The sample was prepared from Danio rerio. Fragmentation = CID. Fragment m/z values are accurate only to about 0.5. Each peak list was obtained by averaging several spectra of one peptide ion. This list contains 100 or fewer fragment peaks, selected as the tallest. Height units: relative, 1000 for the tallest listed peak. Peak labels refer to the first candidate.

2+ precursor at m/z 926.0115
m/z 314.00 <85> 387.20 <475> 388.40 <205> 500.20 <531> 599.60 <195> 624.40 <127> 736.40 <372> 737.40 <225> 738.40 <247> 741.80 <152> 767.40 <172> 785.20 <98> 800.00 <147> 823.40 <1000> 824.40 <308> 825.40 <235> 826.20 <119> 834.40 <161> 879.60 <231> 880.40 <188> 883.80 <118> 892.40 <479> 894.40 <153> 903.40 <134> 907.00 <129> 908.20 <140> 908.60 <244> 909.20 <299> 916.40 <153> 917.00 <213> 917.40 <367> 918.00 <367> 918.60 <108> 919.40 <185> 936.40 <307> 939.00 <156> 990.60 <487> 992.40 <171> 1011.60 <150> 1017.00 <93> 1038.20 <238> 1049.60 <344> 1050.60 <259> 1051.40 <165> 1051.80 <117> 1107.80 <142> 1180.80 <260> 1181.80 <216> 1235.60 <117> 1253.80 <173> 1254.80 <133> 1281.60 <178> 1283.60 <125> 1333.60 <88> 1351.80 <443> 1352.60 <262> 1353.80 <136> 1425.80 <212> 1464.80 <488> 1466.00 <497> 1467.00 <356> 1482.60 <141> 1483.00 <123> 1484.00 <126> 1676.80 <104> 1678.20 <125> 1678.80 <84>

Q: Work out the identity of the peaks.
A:
387.20,y(3)
500.20,y(4)
736.40,y(6)
823.40,y(7)
936.40,y(8)
1049.60,y(9)
1281.60,y(11)
1425.80,y(13)
741.80,y(14)++
1351.80,b(14)
1464.80,b(15)
1676.80,b(17)
919.40,y(8)-NH3
917.40,precursor-H2O++
737.40,y(6) M+1
824.40,y(7) M+1
1050.60,y(9) M+1
1466.00,b(15) M+1

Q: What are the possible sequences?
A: AALLGGSTMLISHVLPDR
Reliability: secure
Other contenders: none found

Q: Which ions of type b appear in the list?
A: b14, b15 and b17.

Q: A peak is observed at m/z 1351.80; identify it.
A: m/z 1351.80, ion b(14), the first 14 residues (AALLGGSTMLISHV), charge 1+.

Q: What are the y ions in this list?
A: y3, y4, y6, y7, y8, y9, y11, y13 and y14.